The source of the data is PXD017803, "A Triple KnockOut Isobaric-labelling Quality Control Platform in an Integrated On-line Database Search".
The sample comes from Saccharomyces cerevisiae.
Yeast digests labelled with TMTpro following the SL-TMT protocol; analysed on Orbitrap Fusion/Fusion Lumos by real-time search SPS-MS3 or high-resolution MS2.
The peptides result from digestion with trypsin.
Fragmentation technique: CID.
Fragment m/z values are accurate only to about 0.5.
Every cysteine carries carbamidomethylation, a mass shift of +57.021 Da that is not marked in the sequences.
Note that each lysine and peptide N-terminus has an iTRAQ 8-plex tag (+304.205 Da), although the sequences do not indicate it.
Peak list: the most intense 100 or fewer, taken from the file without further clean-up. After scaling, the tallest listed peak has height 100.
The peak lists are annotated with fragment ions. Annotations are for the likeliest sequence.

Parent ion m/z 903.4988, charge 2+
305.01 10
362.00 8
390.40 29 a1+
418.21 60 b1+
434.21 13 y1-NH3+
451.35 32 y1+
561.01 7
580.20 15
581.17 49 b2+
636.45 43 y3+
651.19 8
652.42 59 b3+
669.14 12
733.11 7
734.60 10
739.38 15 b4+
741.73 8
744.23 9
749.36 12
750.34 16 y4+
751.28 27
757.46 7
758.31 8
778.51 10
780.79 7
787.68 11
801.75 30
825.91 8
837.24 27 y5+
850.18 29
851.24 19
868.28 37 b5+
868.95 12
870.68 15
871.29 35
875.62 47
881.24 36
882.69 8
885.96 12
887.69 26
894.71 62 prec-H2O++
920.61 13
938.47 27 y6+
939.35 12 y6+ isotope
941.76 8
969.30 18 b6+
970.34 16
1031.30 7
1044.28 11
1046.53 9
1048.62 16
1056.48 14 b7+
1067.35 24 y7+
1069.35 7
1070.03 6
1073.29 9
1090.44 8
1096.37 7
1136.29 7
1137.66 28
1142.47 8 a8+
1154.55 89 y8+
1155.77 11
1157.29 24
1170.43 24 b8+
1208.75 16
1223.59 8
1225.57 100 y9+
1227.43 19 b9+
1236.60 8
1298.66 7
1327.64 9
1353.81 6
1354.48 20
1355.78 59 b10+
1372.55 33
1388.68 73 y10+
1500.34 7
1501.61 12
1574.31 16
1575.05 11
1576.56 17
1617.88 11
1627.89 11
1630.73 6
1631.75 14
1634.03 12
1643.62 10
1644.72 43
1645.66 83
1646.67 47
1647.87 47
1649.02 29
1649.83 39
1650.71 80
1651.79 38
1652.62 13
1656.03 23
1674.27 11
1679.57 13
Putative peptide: LYASETSNGQK - very strong, 99%
Modified residues: only the fixed ones; Theoretical neutral mass: 1804.9781 Da; Precursor mass error: +2.8 ppm; Bond coverage: 10 of 10; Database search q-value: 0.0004; Protein's organism: Saccharomyces cerevisiae; Observed mass: 1804.983 Da; Residues whose order the peaks leave open: none